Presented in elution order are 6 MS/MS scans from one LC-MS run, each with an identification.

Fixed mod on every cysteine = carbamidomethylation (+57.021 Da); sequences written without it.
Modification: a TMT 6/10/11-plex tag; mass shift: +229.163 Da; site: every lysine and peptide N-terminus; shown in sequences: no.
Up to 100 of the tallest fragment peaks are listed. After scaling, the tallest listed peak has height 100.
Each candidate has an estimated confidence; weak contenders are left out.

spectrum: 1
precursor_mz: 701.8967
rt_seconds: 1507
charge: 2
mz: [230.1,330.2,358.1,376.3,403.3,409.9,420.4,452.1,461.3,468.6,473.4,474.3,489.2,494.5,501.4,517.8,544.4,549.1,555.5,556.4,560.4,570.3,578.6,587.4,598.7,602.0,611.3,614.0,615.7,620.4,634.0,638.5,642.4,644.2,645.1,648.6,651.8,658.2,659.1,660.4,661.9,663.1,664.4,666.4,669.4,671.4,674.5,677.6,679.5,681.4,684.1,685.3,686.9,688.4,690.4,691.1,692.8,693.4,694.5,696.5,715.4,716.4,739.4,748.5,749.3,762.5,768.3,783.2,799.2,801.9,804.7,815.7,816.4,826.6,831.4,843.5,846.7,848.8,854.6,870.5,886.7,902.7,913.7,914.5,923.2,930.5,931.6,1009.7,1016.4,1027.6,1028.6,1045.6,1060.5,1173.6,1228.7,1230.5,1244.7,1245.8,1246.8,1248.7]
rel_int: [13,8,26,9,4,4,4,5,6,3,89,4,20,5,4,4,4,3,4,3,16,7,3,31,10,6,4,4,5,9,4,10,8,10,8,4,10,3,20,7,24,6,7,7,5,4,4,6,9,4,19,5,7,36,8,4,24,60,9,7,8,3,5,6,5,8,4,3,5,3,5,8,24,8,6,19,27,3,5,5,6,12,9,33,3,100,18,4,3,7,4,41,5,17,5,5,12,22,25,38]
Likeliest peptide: QMAQQNPK
Confidence in the match: 0.99
Bonds covered: 7 of 7
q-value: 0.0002
Species: Homo sapiens
Order not shown by the fragments: none
Interpreted peaks:
376.3 y1 +K
473.4 y2 +P
587.4 y3 +N
715.4 y4 +Q
843.5 y5 +Q
914.5 y6 +A
1045.6 y7 +M
489.2 b2 +QM
560.4 b3 +A
688.4 b4 +Q
816.4 b5 +Q
930.5 b6 +N
570.3 y3-NH3
671.4 b4-NH3
330.2 a1
461.3 a2
358.1 b1 or y4++
692.8 precursor-H2O++
474.3 y2 isotope
716.4 y4 isotope
931.6 b6 isotope

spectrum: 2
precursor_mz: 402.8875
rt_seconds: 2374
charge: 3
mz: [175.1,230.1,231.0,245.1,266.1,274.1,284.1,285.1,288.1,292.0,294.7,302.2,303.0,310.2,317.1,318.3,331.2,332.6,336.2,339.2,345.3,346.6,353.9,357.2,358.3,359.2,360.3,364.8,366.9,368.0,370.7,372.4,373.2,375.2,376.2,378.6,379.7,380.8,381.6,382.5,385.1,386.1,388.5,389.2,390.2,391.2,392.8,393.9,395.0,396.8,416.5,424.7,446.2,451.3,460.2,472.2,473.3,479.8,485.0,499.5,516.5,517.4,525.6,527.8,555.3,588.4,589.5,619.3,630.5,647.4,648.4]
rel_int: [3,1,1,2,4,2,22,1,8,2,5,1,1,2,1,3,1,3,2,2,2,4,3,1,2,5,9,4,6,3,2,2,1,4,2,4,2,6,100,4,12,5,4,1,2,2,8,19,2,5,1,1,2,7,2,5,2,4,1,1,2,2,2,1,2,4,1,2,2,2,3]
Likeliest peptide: ELM[Oxidation]HYLR
Confidence in the match: 0.90
Bonds covered: 6 of 6
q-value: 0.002
Species: Homo sapiens
Order not shown by the fragments: none
Interpreted peaks:
175.1 y1 +R
288.1 y2 +L
451.3 y3 +Y
588.4 y4 +H
294.7 y4++
359.2 b1 +E
472.2 b2 +L
619.3 b3 +M[Oxidation]
378.6 b4++ +H
460.2 b5++ +Y
589.5 y4 isotope

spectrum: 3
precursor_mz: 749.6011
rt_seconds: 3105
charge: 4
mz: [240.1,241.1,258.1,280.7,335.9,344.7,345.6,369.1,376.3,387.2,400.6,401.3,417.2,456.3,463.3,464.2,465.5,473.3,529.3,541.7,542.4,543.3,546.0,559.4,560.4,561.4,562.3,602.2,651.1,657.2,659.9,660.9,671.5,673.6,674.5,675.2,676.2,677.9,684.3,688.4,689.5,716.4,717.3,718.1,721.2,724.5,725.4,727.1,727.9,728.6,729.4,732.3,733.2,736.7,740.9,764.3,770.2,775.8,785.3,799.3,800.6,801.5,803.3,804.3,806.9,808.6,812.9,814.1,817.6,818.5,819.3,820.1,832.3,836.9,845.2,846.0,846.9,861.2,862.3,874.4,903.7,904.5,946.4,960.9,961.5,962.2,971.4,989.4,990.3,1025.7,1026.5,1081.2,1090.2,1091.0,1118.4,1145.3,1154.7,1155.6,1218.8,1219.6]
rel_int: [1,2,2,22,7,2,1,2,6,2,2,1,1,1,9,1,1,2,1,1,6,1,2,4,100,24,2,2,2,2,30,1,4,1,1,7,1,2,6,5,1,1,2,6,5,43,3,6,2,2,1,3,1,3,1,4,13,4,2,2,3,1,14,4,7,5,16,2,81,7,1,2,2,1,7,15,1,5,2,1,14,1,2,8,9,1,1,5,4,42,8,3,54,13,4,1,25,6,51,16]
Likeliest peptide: GADEDDEKEWGDDEEEQPSK
Confidence in the match: 0.99
Bonds covered: 12 of 19
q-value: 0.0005
Species: Homo sapiens
Order not shown by the fragments: G1-D3, E4-K8, W10-G11
Interpreted peaks:
376.3 y1 +K
463.3 y2 +S
560.4 y3 +P
280.7 y3++
688.4 y4 +Q
344.7 y4++
473.3 b3 +GAD
659.9 b8++
724.5 b9++ +E
846.0 b11++ +WG
903.7 b12++ +D
960.9 b13++ +D
1025.7 b14++ +E
1090.2 b15++ +E
1154.7 b16++ +E
1218.8 b17++ +Q
542.4 y3-H2O
671.5 y4-NH3
817.6 b10++ or y5
464.2 y2 isotope
543.3 y3-H2O isotope
561.4 y3 isotope
689.5 y4 isotope

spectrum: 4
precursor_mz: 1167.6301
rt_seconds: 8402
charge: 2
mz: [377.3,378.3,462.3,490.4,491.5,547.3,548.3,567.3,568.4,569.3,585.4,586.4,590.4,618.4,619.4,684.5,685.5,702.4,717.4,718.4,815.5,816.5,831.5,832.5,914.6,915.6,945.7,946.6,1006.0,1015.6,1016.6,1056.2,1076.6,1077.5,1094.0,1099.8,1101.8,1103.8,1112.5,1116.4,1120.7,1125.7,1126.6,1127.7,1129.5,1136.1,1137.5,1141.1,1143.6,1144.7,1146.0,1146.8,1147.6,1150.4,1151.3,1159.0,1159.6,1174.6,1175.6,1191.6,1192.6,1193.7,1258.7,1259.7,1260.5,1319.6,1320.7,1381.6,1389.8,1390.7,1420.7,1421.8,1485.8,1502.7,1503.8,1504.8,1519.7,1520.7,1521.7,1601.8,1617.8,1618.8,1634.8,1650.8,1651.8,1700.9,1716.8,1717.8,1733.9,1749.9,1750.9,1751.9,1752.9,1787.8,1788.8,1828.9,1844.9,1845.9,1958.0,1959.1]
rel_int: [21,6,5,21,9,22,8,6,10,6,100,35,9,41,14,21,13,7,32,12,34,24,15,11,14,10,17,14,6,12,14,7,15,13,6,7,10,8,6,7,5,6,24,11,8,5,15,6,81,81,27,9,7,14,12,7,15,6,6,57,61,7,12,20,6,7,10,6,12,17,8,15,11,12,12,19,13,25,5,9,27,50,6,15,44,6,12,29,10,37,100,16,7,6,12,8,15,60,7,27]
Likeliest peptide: FIGAVNNMDQTVMVPSLLR
Confidence in the match: 0.99
Bonds covered: 14 of 18
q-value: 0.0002
Species: Homo sapiens
Order not shown by the fragments: P15-R19
Interpreted peaks:
585.4 y5
684.5 y6 +V
815.5 y7 +M
914.6 y8 +V
1015.6 y9 +T
1143.6 y10 +Q
1258.7 y11 +D
1389.8 y12 +M
1503.8 y13 +N
1617.8 y14 +N
1716.8 y15 +V
1787.8 y16 +A
1844.9 y17 +G
1958.0 y18 +I
377.3 b1 +F
490.4 b2 +I
547.3 b3 +G
618.4 b4 +A
717.4 b5 +V
831.5 b6 +N
945.7 b7 +N
1076.6 b8 +M
1191.6 b9 +D
1319.6 b10 +Q
1420.7 b11 +T
1519.7 b12 +V
1650.8 b13 +M
1749.9 b14 +V
567.3 y5-H2O
568.4 y5-NH3
1125.7 y10-H2O
1126.6 y10-NH3
1485.8 y13-H2O
1174.6 b9-NH3
1502.7 b12-NH3
1828.9 b15-H2O
462.3 a2
590.4 a4
378.3 b1 isotope
491.5 b2 isotope
548.3 b3 isotope
586.4 y5 isotope
619.4 b4 isotope
718.4 b5 isotope
915.6 y8 isotope
1077.5 b8 isotope
1127.7 y10-NH3 isotope

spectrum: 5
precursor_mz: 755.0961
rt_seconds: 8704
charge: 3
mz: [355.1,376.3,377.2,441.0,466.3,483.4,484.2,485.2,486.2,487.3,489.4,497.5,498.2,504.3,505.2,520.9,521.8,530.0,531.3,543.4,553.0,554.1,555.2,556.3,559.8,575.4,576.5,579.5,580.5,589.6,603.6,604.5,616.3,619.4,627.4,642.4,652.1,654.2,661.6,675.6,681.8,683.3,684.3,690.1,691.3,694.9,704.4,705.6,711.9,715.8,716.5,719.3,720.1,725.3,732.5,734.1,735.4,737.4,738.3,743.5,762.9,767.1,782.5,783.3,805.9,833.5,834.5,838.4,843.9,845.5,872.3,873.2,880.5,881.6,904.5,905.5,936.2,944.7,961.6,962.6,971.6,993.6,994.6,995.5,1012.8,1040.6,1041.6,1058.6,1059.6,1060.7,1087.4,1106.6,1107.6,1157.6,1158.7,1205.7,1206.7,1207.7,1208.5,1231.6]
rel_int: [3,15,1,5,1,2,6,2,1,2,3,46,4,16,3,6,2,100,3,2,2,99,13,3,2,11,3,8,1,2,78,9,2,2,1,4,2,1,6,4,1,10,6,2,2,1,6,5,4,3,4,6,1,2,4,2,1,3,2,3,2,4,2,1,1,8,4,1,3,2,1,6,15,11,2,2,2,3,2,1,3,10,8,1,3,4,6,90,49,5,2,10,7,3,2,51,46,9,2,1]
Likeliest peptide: EIFFNILVPGAEEAQK
Confidence in the match: 0.99
Bonds covered: 12 of 15
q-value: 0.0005
Species: Homo sapiens
Order not shown by the fragments: E1-F3, F4-N5
Interpreted peaks:
376.3 y1 +K
504.3 y2 +Q
575.4 y3 +A
704.4 y4 +E
833.5 y5 +E
904.5 y6 +A
961.6 y7 +G
1058.6 y8 +P
530.0 y8++
1157.6 y9 +V
579.5 y9++
619.4 b3 +EIF
880.5 b5 +FN
993.6 b6 +I
497.5 b6++
1106.6 b7 +L
554.1 b7++
1205.7 b8 +V
603.6 b8++
487.3 y2-NH3
1040.6 y8-H2O
1041.6 y8-NH3
377.2 y1 isotope
505.2 y2 isotope
576.5 y3 isotope
834.5 y5 isotope
905.5 y6 isotope
962.6 y7 isotope
994.6 b6 isotope
1059.6 y8 isotope
1107.6 b7 isotope
1158.7 y9 isotope
1206.7 b8 isotope

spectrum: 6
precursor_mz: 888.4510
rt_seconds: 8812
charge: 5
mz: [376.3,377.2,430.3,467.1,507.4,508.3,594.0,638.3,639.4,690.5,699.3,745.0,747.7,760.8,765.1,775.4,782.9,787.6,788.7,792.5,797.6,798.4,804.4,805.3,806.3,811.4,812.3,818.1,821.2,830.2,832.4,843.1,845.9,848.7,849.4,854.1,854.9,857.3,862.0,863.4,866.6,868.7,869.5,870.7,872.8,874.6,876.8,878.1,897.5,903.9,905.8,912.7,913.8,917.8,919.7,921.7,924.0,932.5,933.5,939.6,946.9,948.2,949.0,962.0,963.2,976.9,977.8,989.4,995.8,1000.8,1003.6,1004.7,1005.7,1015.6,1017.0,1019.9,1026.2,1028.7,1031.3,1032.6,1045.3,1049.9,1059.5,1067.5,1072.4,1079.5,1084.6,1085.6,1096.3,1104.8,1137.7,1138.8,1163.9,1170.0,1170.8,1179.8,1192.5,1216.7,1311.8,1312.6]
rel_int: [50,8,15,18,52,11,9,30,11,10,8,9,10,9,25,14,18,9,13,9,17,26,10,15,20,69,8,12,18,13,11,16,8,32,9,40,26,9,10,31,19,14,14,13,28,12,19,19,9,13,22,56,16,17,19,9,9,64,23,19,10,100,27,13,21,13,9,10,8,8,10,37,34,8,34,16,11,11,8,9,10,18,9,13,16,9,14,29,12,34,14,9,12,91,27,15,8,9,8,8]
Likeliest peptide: SLPYNQPGTCYTLVALPKEDPTAVACTFSCMMK
Confidence in the match: 0.99
Bonds covered: 12 of 32
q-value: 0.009
Species: Homo sapiens
Order not shown by the fragments: S1-L2, P3-Y4, P7-V14, P17-T27, F28-S29
Interpreted peaks:
376.3 y1 +K
507.4 y2 +M
638.3 y3 +M
798.4 y4 +C
1032.6 y6 +FS
811.4 y17+++
1170.0 y27+++
430.3 b2 +SL
690.5 b4 +PY
804.4 b5 +N
932.5 b6 +Q
912.7 b14++
948.2 b15++ +A
1004.7 b16++ +L
1015.6 y6-NH3
377.2 y1 isotope
508.3 y2 isotope
639.4 y3 isotope
933.5 b6 isotope

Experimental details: Species sampled: Homo sapiens. Sample conditions: fraction: 2. Digestion of the proteins employed trypsin. Fragmentation: CID; instrument: Orbitrap Fusion Lumos. Fragments were measured at unit resolution, so match them within 0.5 m/z.